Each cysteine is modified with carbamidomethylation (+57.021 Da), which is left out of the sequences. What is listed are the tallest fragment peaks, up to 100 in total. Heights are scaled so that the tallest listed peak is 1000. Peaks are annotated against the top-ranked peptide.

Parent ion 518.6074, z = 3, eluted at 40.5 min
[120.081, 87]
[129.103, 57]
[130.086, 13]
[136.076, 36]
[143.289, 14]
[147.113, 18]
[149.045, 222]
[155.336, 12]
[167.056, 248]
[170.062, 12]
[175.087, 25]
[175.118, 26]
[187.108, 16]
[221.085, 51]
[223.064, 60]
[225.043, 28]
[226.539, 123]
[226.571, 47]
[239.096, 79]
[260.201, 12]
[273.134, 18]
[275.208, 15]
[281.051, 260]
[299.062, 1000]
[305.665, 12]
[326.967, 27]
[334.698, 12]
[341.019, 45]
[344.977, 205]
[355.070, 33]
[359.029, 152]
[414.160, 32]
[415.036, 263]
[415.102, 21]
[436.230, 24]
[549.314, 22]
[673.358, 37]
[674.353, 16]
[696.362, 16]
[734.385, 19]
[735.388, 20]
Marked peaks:
147.113  y1
260.201  y2
673.358  y6
436.230  b5
549.314  b6
129.103  y1-H2O
130.086  y1-NH3
120.081  immonium F
Top candidate: AGHVALFNAPNSDIK - high, 90%
Modified residues: none | Monoisotopic mass: 1552.7998 Da | Precursor mass error: +0.4 ppm | Share of listed intensity explained: 8% | Bonds covered: 5 of 14 | From protein: Uncharacterized protein (FOMPIDRAFT_79941, S8DYG7) | Protein positions: 863-877 | Measured neutral mass: 1552.800 Da | Stretches of unproven order: A1-A5, F7-A9, P10-D13

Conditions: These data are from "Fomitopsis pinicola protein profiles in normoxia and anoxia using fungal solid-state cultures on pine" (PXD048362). Taxonomy: Fomitopsis pinicola. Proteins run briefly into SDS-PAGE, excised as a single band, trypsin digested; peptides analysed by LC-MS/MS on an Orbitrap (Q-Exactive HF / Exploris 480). The protease used was trypsin. MS/MS acquired on Orbitrap Exploris 480.